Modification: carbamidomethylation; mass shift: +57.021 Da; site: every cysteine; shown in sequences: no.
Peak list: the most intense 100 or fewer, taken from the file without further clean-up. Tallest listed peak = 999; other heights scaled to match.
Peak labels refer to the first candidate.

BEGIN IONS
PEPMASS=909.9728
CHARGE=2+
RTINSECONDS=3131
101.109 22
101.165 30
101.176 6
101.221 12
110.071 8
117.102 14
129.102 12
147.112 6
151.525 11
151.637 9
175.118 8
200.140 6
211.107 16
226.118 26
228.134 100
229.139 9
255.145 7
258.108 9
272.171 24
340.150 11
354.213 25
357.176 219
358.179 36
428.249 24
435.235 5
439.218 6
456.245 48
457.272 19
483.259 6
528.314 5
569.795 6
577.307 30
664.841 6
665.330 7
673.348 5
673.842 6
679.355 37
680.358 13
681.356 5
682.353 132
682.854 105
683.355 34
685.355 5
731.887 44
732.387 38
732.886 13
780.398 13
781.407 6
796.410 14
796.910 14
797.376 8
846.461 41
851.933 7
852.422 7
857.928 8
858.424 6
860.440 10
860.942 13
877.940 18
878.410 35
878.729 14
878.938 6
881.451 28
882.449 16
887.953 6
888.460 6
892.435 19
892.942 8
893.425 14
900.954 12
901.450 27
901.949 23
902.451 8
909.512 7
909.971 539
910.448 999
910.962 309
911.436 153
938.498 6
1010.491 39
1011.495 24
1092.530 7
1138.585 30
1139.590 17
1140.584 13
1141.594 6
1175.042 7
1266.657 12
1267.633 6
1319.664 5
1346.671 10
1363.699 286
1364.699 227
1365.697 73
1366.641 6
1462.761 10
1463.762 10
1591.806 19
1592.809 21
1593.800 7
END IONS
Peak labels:
mz,ion
175.118,y1
200.140,a2
211.107,b2-NH3
226.118,internal PQ
228.134,b2
229.139,b2 iso1
255.145,y2-NH3
258.108,internal QE
272.171,y2
340.150,b3-NH3
354.213,internal PQK
357.176,b3
358.179,b3 iso1
428.249,a4
435.235,y3
439.218,b4-NH3
456.245,b4
483.259,internal PQKE
569.795,y9 2+
673.348,y11-H2O 2+
673.842,y11-NH3 2+
679.355,y5
680.358,y5 iso1
681.356,y5 iso2
682.353,y11 2+
682.854,y11 2+ iso1
683.355,y11 2+ iso2
685.355,internal PQKETT
731.887,y12 2+
732.387,y12 2+ iso1
732.886,y12 2+ iso2
780.398,y6
781.407,y6 iso1
796.410,y13 2+
796.910,y13 2+ iso1
860.440,y14 2+
860.942,y14 2+ iso1
881.451,y7
882.449,y7 iso1
901.450,precursor-NH3 2+
901.949,precursor-NH3 2+ iso1
902.451,precursor-NH3 2+ iso2
909.971,precursor 2+
938.498,b8
1010.491,y8
1011.495,y8 iso1
1138.585,y9
1139.590,y9 iso1
1140.584,y9 iso2
1141.594,y9 iso3
1266.657,y10
1346.671,y11-NH3
1363.699,y11
1364.699,y11 iso1
1365.697,y11 iso2
1462.761,y12
1463.762,y12 iso1
1591.806,y13
1592.809,y13 iso1
1593.800,y13 iso2
Shortlist: {"VQEVPQKETTPFYPR": "high, 99%"}
Calculated mass: 1817.9312 Da; Precursor error: -0.1 ppm; Backbone bonds with an ion: 13 of 14; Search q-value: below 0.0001; Neutral mass: 1817.931 Da; Residues whose order the peaks leave open: P11-F12

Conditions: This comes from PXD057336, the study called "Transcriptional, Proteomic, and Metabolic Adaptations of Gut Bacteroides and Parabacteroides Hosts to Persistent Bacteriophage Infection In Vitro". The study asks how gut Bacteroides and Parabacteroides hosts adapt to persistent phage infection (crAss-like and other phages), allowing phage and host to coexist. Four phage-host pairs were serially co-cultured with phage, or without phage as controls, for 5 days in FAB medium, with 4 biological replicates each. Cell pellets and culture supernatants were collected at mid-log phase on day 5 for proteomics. Digestion: trypsin. Instrument: Orbitrap Exploris 480; fragmentation: HCD.